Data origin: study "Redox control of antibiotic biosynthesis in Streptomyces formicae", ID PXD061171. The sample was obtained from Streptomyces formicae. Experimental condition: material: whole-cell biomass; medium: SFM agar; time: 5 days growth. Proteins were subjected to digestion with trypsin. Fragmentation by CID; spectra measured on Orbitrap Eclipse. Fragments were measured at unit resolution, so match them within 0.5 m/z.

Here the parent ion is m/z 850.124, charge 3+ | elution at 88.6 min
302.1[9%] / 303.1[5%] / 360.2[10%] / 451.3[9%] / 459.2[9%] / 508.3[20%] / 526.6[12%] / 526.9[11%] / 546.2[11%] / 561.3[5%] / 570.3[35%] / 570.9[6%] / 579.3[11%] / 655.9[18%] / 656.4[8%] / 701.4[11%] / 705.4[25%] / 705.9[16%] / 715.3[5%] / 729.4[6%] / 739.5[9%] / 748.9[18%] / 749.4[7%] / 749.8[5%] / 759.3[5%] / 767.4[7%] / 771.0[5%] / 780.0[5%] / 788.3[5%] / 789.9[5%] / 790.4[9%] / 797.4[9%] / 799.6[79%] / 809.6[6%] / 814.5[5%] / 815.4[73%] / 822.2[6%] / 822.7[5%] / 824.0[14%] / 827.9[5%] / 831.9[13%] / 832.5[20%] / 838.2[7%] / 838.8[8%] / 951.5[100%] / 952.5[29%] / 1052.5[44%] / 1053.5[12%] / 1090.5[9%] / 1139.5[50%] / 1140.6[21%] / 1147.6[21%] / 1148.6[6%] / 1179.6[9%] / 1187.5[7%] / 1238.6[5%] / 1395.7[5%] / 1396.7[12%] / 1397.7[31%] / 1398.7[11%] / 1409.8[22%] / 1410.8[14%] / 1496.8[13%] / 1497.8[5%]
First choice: [TMTpro]-FTELGVPVYVSPTDC[Carbamidomethyl]AGK[TMTpro] (99%)
Mods: a TMTpro tag on the N-terminus, carbamidomethylation on C15 and a TMTpro tag on K18
Elemental formula: C103[13C]14H184N22[15N]4O34S
Calculated mass: 2547.3540 Da
Explained intensity: 62%
Backbone bonds with an ion: 10 of 17
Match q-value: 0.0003
From protein: ABC transporter (Iron.B12.siderophore.hemin), periplasmic substrate-binding component (KY5_2195c, A0A291Q6U4)
Organism: Streptomyces formicae
Order not shown by the fragments: F1-V6, P7-V8, T13-D14
Matched peaks:
451.3: y1
508.3: y2
526.9: y7(2+)
570.3: y8(2+)
579.3: y3
655.9: b9(2+)
701.4: y10(2+)
705.4: b10(2+)
739.5: y4
748.9: b11(2+)
767.4: a4
788.3: b12-H2O(2+)
790.4: y12-H2O(2+)
797.4: b12(2+)
799.6: y12(2+)
951.5: b6
952.5: b6 iso1
1052.5: y7
1053.5: y7 iso1
1139.5: y8
1140.6: y8 iso1
1147.6: b8
1148.6: b8 iso1
1238.6: y9
1409.8: b10
1410.8: b10 iso1
1496.8: b11
1497.8: b11 iso1